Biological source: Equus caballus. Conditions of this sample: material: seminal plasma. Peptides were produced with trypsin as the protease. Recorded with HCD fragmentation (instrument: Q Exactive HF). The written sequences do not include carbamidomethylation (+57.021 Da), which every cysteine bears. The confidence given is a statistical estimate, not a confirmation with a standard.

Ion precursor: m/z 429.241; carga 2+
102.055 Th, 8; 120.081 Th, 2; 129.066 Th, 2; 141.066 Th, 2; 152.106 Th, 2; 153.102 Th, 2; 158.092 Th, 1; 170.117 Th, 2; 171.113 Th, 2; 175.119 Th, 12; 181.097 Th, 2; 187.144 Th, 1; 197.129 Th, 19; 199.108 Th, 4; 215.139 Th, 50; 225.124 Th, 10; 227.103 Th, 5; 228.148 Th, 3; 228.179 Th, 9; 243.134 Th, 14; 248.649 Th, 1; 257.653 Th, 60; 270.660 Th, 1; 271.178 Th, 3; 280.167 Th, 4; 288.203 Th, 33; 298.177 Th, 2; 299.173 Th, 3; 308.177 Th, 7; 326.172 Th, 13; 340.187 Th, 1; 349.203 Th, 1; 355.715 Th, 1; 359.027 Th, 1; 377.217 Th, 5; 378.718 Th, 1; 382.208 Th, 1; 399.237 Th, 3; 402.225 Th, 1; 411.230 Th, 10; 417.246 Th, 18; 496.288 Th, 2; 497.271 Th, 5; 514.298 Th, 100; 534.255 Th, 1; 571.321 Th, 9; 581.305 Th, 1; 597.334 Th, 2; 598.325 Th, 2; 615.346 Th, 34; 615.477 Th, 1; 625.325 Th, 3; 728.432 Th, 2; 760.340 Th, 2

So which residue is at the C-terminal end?
Arginine, written R.

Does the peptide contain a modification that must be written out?
The answer is no.

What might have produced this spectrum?
1) ELTPELR (very high, 99%)

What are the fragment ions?
a_1	102.06
y_1-17	158.09
TP-28 internal	171.11
y_1	175.12
TP-18 internal	181.10
TP internal	199.11
a_2	215.14
b_2-18	225.12
PE internal	227.10
b_2	243.13
y_4-18(2+)	248.65
y_4(2+)	257.65
y_2-17	271.18
y_2	288.20
y_5-18(2+)	299.17
y_5(2+)	308.18
b_3-18	326.17
PEL internal	340.19
y_6-18(2+)	355.72
y_3-18	399.24
y_3	417.25
y_4-18	496.29
y_4-17	497.27
y_4	514.30
y_5-18	597.33
y_5-17	598.33
y_5	615.35
y_6	728.43

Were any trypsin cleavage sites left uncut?
Zero missed sites.